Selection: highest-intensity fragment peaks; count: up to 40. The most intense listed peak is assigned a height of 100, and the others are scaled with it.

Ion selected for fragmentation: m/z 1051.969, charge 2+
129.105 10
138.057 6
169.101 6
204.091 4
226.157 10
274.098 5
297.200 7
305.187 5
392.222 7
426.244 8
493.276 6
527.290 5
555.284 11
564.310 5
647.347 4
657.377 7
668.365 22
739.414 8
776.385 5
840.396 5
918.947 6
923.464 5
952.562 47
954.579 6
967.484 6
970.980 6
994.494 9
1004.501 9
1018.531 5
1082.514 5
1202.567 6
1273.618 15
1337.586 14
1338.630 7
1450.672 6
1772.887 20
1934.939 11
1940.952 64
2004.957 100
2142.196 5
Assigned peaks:
- 305.187: y3
- 555.284: b5
- 668.365: b6
- 918.947: y17-H3PO4 2+
- 923.464: b9-H3PO4
- 1082.514: y10
- 1337.586: y13-H3PO4
- 1450.672: y14-H3PO4
Plausible peptides:
- APKEELAS(ph)DLEEM(ox)ATSSAK | 85%
Modified residues: phosphorylation on S8 and oxidation on M13 | Formula: C83H140N21O38PS | Bonds covered: 4 of 18 | Protein match: Nucleolar protein 56 (Nop56, Q9D6Z1) | Position in protein: 506-524 | Protein's organism: Mus musculus | Neutral mass: 2101.923 Da | Stretches of unproven order: A1-E5, A7-D9, L10-S16, S17-K19

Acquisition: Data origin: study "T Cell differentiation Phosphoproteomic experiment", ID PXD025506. The sample was prepared from Mus musculus. Sample conditions: strain: D10.G4.1 T cell line; material: CD4+ T cells; time: 10 min; medium: RPMI 1640 with 10% fetal bovine serum and IL-2; extract: Fe-NTA phosphopeptide enrichment of tryptic digest. Proteolysis: trypsin. The peptides were measured on Q Exactive HF.